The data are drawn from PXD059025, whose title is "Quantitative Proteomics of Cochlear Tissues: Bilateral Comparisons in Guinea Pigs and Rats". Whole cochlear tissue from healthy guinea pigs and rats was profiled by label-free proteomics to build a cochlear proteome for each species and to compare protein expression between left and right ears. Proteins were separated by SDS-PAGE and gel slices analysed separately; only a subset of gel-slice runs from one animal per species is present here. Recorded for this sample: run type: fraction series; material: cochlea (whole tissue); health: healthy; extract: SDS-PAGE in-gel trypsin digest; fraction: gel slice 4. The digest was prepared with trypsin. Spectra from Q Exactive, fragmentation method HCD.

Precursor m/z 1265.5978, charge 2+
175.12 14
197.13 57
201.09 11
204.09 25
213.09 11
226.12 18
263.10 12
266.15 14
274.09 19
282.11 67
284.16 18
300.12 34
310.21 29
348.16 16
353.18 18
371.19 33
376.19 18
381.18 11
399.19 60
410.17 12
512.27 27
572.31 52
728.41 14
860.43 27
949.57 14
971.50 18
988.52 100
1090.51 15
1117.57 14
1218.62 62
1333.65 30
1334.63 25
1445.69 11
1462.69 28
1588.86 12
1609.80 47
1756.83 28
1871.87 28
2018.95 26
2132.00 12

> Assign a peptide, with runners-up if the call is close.
DSPVLFDFFEDTEPYRPQAEK (confidence 0.98)

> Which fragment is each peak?
988.52 [y8] | 282.11 [b3-H2O] | 1218.62 [y10] | 399.19 [b4] | 197.13 [int PV] | 572.31 [y5] | 300.12 [b3] | 371.19 [a4] | 1333.65 [y11] | 310.21 [int PVL] | 1756.83 [y14] | 1462.69 [y12] | 1871.87 [y15] | 512.27 [b5] | 2018.95 [y16] | 376.19 [int LFD] | 971.50 [y8-NH3] | 284.16 [int SPV] | 226.12 [int PQ] | 266.15 [int SPV-H2O] | 728.41 [y6] | 1117.57 [y9] | 2132.00 [y17] | 263.10 [int FD] | 201.09 [int AE] | 381.18 [b4-H2O]

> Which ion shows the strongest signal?
m/z 988.52 is labelled y8, which refers to the last 8 residues (PYRPQAEK), charge 1+.

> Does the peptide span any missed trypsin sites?
None were missed.

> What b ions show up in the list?
b3, b4 and b5.